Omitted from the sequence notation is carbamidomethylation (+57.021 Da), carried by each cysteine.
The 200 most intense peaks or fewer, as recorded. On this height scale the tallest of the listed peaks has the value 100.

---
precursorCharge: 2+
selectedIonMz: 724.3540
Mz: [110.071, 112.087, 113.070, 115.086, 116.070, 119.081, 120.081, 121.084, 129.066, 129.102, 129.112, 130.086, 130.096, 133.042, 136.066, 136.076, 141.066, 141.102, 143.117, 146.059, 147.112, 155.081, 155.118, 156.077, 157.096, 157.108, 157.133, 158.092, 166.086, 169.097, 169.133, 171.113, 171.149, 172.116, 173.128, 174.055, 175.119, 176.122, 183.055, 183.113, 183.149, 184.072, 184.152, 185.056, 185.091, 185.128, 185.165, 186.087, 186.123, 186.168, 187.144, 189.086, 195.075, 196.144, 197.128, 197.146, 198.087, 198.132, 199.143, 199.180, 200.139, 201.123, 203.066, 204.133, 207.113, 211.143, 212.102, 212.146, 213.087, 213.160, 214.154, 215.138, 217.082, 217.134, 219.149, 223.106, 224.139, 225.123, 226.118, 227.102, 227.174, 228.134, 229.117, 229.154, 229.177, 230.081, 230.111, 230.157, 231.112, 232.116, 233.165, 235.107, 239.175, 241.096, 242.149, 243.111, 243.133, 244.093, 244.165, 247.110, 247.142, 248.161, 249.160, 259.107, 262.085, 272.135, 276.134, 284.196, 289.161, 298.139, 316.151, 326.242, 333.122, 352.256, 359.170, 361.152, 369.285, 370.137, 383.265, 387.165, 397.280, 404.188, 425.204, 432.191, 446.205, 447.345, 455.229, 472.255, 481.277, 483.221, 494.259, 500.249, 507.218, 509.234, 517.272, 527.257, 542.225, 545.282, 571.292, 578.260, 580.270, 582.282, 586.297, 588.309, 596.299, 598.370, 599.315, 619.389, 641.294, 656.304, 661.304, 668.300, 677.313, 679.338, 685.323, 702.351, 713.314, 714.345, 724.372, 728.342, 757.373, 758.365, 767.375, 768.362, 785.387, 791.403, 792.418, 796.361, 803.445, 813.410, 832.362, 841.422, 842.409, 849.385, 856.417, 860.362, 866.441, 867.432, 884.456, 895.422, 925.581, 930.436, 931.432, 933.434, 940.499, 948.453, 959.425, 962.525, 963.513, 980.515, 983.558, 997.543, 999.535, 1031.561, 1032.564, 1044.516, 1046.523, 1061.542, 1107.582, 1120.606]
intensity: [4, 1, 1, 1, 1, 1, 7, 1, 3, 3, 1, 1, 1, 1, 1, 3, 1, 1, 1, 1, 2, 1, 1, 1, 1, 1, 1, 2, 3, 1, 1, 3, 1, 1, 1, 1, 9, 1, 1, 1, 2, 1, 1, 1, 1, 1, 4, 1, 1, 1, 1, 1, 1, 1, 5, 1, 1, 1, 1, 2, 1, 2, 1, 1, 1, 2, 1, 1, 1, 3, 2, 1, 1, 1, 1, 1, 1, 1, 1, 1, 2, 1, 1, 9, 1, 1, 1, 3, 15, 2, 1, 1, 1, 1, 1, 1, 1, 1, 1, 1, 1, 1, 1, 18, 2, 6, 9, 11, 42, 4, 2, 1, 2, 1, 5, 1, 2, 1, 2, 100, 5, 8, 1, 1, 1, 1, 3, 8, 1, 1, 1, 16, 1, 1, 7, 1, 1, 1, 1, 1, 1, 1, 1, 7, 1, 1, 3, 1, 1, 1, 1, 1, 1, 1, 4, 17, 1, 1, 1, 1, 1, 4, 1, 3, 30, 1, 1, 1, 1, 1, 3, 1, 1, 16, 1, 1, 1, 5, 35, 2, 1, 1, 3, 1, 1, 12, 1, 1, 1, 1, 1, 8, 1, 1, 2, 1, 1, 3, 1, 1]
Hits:
#1 (pyro)-QFQIVM(ox)NALDNR (confident, 99%)
Mods: cyclisation to pyroglutamate on the N-terminus and oxidation on M6 | Precursor error: +0.6 ppm | Intensity explained: 75% | Backbone bonds with an ion: 10 of 11 | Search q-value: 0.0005 | Observed mass: 1446.693 Da | Order not fixed by the main ion series: Q1-F2
Fragment annotation: y1 = 175.12, y2 = 289.16, y3 = 404.19, y4 = 517.27, y5 = 588.31, y6 = 702.35, y7 = 849.39, y8 = 948.45, y9 = 1061.54, b2 = 259.11, b3 = 387.17, b4 = 500.25, b5 = 599.32, b8 = 931.43, b9 = 1044.52, y1-H2O = 157.11, y1-NH3 = 158.09, y2-NH3 = 272.14, y6-NH3 = 685.32, y7-CH4SO = 785.39, y7-NH3 = 832.36, y8-CH4SO = 884.46, y8-H2O = 930.44, y9-CH4SO = 997.54, y10-H2O++ = 586.30, b2-H2O = 241.10, b3-NH3 = 370.14, b4-NH3 = 483.22, b6-H2O = 728.34, b8-CH4SO = 867.43, b9-CH4SO = 980.52, a2 = 231.11, a3 = 359.17, a4 = 472.26, internal-AL-CO = 157.13, internal-AL = 185.13, internal-IV-CO = 185.17, internal-NA = 186.09, internal-LD-CO = 201.12, internal-IV = 213.16, internal-QI-CO = 214.15, internal-LD = 229.12, internal-QI = 242.15, internal-VM(ox) = 247.11, internal-M(ox)N = 262.09, internal-FQ = 276.13, internal-M(ox)NA = 333.12, internal-VM(ox)N = 361.15, internal-VM(ox)NA = 432.19, internal-M(ox)NAL = 446.21, immonium R-NH3 = 112.09, immonium F = 120.08, immonium R = 129.11, immonium F 13C = 121.08, y1 13C = 176.12, internal-IV-CO 13C = 186.17, a2 13C = 232.12

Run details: Species in the dataset: Spodoptera frugiperda and Trichoplusia ni. Sample conditions: strain: Sf21; material: cells; extract: tryptic peptides, high pH reversed-phase prefractionated; method: MaxQuant Andromeda peak list, HCD FTMS. For digestion, trypsin was used. Fragments with a clear isotope pattern were recalculated as singly charged ions.